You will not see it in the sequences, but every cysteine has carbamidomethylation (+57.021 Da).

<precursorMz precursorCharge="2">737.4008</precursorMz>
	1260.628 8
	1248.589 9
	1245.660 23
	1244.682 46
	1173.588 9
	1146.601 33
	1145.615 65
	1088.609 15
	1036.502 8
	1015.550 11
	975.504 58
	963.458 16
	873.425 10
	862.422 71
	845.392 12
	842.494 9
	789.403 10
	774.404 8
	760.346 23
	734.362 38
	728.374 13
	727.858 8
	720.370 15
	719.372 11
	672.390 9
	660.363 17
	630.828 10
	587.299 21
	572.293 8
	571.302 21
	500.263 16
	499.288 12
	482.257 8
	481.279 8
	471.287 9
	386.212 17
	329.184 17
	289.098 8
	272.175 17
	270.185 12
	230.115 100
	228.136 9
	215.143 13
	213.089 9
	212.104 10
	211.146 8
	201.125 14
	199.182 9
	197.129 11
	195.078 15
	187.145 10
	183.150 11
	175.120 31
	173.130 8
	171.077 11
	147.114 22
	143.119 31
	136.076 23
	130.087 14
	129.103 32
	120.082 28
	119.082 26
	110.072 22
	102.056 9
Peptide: TQVGLIQYANNPR - 99%
Modified residues: none; Precursor error: +9.1 ppm; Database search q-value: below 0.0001; Measured neutral mass: 1472.787 Da
Peak assignments: 175.120 is y1, 272.175 is y2, 386.212 is y3, 500.263 is y4, 571.302 is y5, 734.362 is y6, 862.422 is y7, 975.504 is y8, 1145.615 is y10, 1244.682 is y11, 230.115 is b2, 329.184 is b3, 499.288 is b5, 845.392 is y7-NH3, 212.104 is b2-H2O, 213.089 is b2-NH3, 481.279 is b5-H2O, 228.136 is internal-QV, 270.185 is internal-VGL, 136.076 is Imm-Y

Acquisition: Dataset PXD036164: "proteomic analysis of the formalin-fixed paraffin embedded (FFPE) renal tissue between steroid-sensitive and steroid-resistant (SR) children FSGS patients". Sample from Homo sapiens. Proteins were proteolysed with trypsin. MS2 spectra: HCD, acquired on Q Exactive HF.